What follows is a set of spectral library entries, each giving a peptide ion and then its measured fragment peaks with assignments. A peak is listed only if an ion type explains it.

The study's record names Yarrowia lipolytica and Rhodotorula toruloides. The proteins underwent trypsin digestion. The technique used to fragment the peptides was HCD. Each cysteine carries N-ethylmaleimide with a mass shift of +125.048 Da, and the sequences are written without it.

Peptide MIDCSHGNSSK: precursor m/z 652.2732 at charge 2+
m/z 110.070: 4.2 [imm(H)]
m/z 129.101: 3.7 [y1-H2O]
m/z 130.085: 1.8 [y1-NH3]
m/z 147.112: 4.9 [y1]
m/z 216.134: 1.8 [y2-H2O]
m/z 217.136: 79.1 [a2]
m/z 225.098: 1.3 [int. SH]
m/z 229.116: 1.3 [int. ID]
m/z 234.144: 3.7 [y2]
m/z 245.131: 14.5 [b2]
m/z 316.097: 1.1 [int. CS]
m/z 321.177: 3.7 [y3]
m/z 360.158: 8.9 [b3]
m/z 435.216: 3.0 [y4]
m/z 472.696: 7.1 [y8^2]
m/z 492.241: 14.9 [y5]
m/z 530.210: 28.6 [y9^2]
m/z 577.747: 2.1 [y10-H2O^2]
m/z 586.753: 23.7 [y10^2]
m/z 629.299: 11.0 [y6]
m/z 643.761: 7.1 [prec-NH3^2]
m/z 675.245: 1.3 [b5]
m/z 698.322: 1.5 [y7-H2O]
m/z 716.330: 10.8 [y7]
m/z 812.305: 2.1 [b6]
m/z 927.355: 1.6 [y8-NH3]
m/z 944.385: 21.0 [y8]
m/z 983.368: 3.1 [b8]
m/z 1041.402: 7.2 [y9-H2O]
m/z 1042.384: 6.0 [y9-NH3]
m/z 1052.394: 1.8 [b9-H2O]
m/z 1059.413: 100.0 [y9]
m/z 1157.435: 1.9 [b10]
m/z 1172.495: 16.5 [y10]
Confidence in the match: very high

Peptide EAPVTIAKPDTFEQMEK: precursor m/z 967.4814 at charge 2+
m/z 129.101: 6.3 [y1-H2O]
m/z 147.112: 5.4 [y1]
m/z 169.132: 10.5 [int. PV-CO]
m/z 173.091: 2.8 [a2]
m/z 197.128: 7.3 [int. PV]
m/z 200.138: 4.2 [int. AK]
m/z 201.085: 4.3 [b2]
m/z 276.154: 4.1 [y2]
m/z 280.165: 14.4 [int. PVT-H2O]
m/z 286.175: 4.1 [int. TIA]
m/z 298.141: 5.6 [b3]
m/z 298.175: 16.3 [int. PVT]
m/z 369.210: 7.5 [a4]
m/z 379.196: 4.9 [b4-H2O]
m/z 397.209: 4.5 [b4]
m/z 407.192: 7.7 [y3]
m/z 480.246: 13.1 [b5-H2O]
m/z 482.297: 8.8 [int. PVTIA]
m/z 498.255: 11.9 [b5]
m/z 535.252: 7.2 [y4]
m/z 593.328: 19.7 [b6-H2O]
m/z 610.391: 7.5 [int. PVTIAK]
m/z 611.335: 7.6 [b6]
m/z 664.369: 6.9 [b7-H2O]
m/z 682.374: 10.7 [b7]
m/z 769.380: 13.1 [y13^2]
m/z 867.441: 85.5 [y15^2]
m/z 902.963: 10.8 [y16^2]
m/z 912.414: 10.4 [y7]
m/z 958.475: 53.4 [prec-H2O^2]
m/z 958.960: 6.9 [prec-NH3^2]
m/z 1106.481: 6.1 [y9-H2O]
m/z 1124.491: 100.0 [y9]
m/z 1252.584: 28.0 [y10]
m/z 1323.620: 59.3 [y11]
m/z 1436.703: 23.6 [y12]
m/z 1537.752: 18.1 [y13]
Confidence in the match: very high